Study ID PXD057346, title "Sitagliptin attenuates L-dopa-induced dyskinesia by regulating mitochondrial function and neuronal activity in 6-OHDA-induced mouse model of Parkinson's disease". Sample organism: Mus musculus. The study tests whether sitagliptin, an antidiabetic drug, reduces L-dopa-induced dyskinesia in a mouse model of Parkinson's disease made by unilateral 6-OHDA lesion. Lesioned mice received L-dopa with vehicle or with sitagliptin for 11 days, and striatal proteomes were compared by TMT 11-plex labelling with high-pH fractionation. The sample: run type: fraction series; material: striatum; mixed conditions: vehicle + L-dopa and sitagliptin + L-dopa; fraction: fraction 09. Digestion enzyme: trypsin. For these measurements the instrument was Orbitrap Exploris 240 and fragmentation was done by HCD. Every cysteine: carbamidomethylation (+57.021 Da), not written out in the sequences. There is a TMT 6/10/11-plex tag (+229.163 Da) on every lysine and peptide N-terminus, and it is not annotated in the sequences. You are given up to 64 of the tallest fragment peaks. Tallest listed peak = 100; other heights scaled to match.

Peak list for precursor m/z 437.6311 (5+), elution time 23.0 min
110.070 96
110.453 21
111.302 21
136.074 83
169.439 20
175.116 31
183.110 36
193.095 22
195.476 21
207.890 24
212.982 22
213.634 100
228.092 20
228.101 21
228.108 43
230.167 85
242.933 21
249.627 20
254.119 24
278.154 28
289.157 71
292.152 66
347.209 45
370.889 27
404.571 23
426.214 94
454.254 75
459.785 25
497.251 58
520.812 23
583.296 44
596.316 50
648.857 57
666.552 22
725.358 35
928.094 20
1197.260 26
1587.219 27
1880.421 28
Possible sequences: {"SHEVKAEGYEVAHGGR": "confident, 99%"}
Molecular formula: C89[13C]8H152N26[15N]2O29
Error: -13.6 ppm
Matched intensity: 58%
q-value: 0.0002
From protein: Serine/threonine-protein phosphatase 5 (Ppp5c, Q60676)
Residues: 426-441
Observed mass: 2183.119 Da
Residues whose order the peaks leave open: S1-H2, V4-K5, E7-G8
Explained peaks: 175.116 -> y1 +R; 289.157 -> y3 +GG; 426.214 -> y4 +H; 497.251 -> y5 +A; 596.316 -> y6 +V; 725.358 -> y7 +E; 454.254 -> b2 +SH; 583.296 -> b3 +E; 292.152 -> b3(2+); 347.209 -> b5(3+) +VK; 370.889 -> b6(3+) +A; 648.857 -> b8(2+) +EG; 110.070 -> immonium H; 136.074 -> immonium Y; 230.167 -> tag ion